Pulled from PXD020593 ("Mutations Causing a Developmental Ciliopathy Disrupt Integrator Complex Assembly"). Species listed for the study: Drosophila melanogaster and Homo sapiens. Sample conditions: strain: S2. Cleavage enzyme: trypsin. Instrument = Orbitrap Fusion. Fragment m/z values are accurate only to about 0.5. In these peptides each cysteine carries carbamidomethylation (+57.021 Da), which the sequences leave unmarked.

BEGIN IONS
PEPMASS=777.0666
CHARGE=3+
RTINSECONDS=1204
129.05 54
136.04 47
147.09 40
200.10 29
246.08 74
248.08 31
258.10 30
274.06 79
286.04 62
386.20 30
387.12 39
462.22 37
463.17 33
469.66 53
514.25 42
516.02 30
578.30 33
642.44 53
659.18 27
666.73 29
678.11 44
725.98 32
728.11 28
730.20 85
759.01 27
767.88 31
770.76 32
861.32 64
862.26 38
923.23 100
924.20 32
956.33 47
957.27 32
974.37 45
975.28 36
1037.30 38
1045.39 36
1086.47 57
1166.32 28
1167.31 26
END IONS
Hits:
* KALSSPDVSAAQEAIMAQQQQK: probable
Molecular formula: C97H165N29O35S
Error: +1.5 ppm
Matched intensity: 35%
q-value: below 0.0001
From protein: Lysine-specific demethylase 5 (Kdm5, Q9VMJ7)
Location: 1398-1419
Neutral mass: 2328.178 Da
Peaks accounted for:
m/z 147.09: y1
m/z 200.10: b2
m/z 514.25: b11²⁺
m/z 578.30: b12²⁺
m/z 659.18: y5
m/z 678.11: b14²⁺
m/z 730.20: y6
m/z 861.32: y7
m/z 862.26: y7 M+1
m/z 956.33: b10
m/z 957.27: b10 M+1
m/z 974.37: y8
m/z 975.28: y8 M+1
m/z 1045.39: y9